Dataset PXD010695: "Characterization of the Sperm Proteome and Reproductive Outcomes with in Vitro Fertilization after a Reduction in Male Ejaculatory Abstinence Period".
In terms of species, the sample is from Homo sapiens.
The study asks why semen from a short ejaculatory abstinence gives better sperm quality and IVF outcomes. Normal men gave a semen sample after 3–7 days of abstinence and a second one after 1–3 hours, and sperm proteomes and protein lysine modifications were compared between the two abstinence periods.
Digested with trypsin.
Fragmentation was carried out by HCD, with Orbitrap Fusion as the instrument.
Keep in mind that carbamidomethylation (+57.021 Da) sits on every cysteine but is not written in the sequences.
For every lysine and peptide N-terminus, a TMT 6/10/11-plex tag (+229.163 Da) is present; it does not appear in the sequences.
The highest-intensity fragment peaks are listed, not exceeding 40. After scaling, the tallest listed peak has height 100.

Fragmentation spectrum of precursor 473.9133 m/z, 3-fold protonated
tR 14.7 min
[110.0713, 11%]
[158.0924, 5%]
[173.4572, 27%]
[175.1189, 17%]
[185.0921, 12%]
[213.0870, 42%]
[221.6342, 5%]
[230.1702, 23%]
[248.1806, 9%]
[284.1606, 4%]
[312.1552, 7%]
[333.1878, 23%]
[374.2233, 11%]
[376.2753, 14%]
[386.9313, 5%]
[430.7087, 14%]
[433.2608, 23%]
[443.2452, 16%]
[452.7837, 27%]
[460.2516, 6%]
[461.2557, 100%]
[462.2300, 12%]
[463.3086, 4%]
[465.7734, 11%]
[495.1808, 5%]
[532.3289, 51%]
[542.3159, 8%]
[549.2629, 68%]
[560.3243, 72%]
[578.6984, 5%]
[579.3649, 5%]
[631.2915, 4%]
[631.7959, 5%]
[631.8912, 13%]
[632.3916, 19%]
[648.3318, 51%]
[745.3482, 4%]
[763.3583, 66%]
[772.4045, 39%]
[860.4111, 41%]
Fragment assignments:
* 175.1189 = y1
* 333.1878 = y3
* 462.2300 = y4
* 549.2629 = y5
* 648.3318 = y6
* 763.3583 = y7
* 860.4111 = y8
* 430.7087 = y8++
* 374.2233 = b2
* 461.2557 = b3
* 560.3243 = b4
* 772.4045 = b6
* 158.0924 = y1-NH3
* 745.3482 = y7-H2O
* 443.2452 = b3-H2O
* 542.3159 = b4-H2O
* 433.2608 = a3
* 532.3289 = a4
* 185.0921 = int(PD-CO)
* 213.0870 = int(PD)
* 284.1606 = int(SVP)
* 312.1552 = int(VPD)
* 230.1702 = intact tag
Sequences that fit:
* GSSVPDVSEGTR	0.99
Chemical formula: C55[13C]4H99N16[15N]O23
Calculated monoisotopic mass: 1418.7204 Da
Precursor mass error: -1.7 ppm
Intensity explained: 80%
From protein: EF-hand calcium-binding domain-containing protein 6 (EFCAB6, Q5THR3)
Residues: 1261-1272
Protein's organism: Homo sapiens
Order not shown by the fragments: G1-S2, G10-T11